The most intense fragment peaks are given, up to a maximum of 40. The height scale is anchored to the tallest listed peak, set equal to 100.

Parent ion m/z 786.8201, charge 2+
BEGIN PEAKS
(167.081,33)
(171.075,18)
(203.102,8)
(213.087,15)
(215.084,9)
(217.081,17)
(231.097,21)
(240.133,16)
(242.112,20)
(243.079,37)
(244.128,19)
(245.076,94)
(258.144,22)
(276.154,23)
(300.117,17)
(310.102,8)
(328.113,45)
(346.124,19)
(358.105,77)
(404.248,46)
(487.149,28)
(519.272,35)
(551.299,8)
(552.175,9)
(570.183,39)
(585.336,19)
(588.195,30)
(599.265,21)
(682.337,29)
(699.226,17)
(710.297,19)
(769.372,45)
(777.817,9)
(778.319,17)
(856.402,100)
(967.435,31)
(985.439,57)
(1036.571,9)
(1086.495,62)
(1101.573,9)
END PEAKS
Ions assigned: 276.154 -> y2, 404.248 -> y3, 519.272 -> y4, 682.337 -> y5, 769.372 -> y6, 856.402 -> y7, 243.079 -> b2, 258.144 -> y2-H2O, 699.226 -> b6-H2O, 215.084 -> a2, 777.817 -> precursor-H2O^2, 328.113 -> internal ETD-H2O, 346.124 -> internal ETD
Best candidate: (pyro)-QMEETDSSYDKEK
Chance of being right: 99%
Other contenders: nothing close
Chemical formula: C64H97N15O29S; Theoretical neutral mass: 1571.6297 Da; Precursor error: -2.6 ppm; Share of listed intensity explained: 38%; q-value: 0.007; Observed mass: 1571.626 Da

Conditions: Sample details: organism: Trichodesmium; material: colonies of mixed morphology; setting: open ocean surface, subtropical Atlantic; extract: SDS protein extract, tryptic digest. The protease used was trypsin. The measurements were made on Q Exactive HF.